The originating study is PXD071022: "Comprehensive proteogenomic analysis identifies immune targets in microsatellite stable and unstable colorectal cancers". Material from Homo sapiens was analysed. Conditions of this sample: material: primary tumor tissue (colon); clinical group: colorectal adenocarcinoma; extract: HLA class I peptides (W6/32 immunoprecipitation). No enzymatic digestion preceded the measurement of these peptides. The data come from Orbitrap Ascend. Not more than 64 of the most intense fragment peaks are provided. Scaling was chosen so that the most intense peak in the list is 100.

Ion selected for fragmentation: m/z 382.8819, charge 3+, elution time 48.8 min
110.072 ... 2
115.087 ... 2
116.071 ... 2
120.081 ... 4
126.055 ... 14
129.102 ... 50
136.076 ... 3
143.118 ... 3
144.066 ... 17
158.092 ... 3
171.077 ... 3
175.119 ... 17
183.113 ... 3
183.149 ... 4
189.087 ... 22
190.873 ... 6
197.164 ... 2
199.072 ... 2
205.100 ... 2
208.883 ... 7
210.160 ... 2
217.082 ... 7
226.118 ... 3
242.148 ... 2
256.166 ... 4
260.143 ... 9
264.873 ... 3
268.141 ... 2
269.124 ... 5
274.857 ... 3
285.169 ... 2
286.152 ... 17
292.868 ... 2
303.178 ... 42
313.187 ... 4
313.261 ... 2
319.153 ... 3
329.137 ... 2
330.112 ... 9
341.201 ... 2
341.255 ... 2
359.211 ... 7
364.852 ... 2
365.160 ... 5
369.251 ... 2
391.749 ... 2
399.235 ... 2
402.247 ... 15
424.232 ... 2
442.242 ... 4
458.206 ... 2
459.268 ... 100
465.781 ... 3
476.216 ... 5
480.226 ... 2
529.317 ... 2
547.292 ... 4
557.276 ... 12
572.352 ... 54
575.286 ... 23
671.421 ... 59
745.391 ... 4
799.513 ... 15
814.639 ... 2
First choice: DTMKVLGVQR
Certainty: very high, 99%
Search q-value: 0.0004
Measured neutral mass: 1145.624 Da
Stretches of unproven order: D1-T2
Peak assignments:
175.119,y1
303.178,y2
402.247,y3
459.268,y4
572.352,y5
671.421,y6
799.513,y7
465.781,y8^2
217.082,b2
476.216,b4
575.286,b5
745.391,b7
158.092,y1-NH3
285.169,y2-H2O
286.152,y2-NH3
442.242,y4-NH3
391.749,y7-NH3^2
199.072,b2-H2O
330.112,b3-H2O
458.206,b4-H2O
557.276,b5-H2O
189.087,a2
547.292,a5
260.143,int MK
341.255,int KVL
359.211,int MKV
369.251,int VLGV